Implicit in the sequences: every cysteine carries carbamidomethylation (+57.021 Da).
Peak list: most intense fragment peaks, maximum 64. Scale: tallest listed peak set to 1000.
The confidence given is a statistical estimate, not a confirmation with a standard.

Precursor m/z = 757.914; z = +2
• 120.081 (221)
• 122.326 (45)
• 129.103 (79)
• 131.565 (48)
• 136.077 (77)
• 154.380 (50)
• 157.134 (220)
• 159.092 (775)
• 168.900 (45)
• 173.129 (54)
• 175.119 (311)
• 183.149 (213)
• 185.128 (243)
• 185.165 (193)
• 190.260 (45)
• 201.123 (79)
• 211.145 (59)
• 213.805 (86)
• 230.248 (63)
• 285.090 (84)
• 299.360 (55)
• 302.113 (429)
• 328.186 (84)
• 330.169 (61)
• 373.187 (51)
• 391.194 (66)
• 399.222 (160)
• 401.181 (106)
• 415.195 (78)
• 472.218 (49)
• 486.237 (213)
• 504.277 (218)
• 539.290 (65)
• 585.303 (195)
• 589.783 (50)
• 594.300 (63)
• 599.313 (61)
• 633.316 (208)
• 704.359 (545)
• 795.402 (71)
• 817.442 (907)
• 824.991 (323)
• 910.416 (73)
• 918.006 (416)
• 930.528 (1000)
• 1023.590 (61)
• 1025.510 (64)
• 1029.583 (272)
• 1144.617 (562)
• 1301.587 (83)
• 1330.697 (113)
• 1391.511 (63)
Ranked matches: {"ALWDVIIAELTN[+0.9840]R": "firm, 99%"}
Mods: deamidation on N12; Monoisotopic mass: 1513.8140 Da; Matched intensity: 65%; Protein's organism: Homo sapiens; Order not shown by the fragments: A1-L2, T11-N12
What each peak is: 157.13 = a2, 159.09 = immonium W, 175.12 = y1, 185.13 = b2, 302.11 = int(WD), 328.19 = int(DVI), 373.19 = y3-H2O, 391.19 = y3, 401.18 = int(WDV), 415.20 = int(LWD), 486.24 = b4, 504.28 = y4, 585.30 = b5, 633.32 = y5, 704.36 = y6, 817.44 = y7, 930.53 = y8, 1144.62 = y10, 1330.70 = y11

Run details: The analysed material came from Homo sapiens. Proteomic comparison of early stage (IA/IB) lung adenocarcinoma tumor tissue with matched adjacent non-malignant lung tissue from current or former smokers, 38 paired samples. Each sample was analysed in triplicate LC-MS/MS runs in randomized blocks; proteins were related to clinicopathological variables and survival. Sample conditions: material: lung tissue; clinical group: adjacent non-malignant lung tissue; method: nanoLC-MS/MS, Q Exactive Plus, data-dependent, label-free. The method of fragmentation was HCD.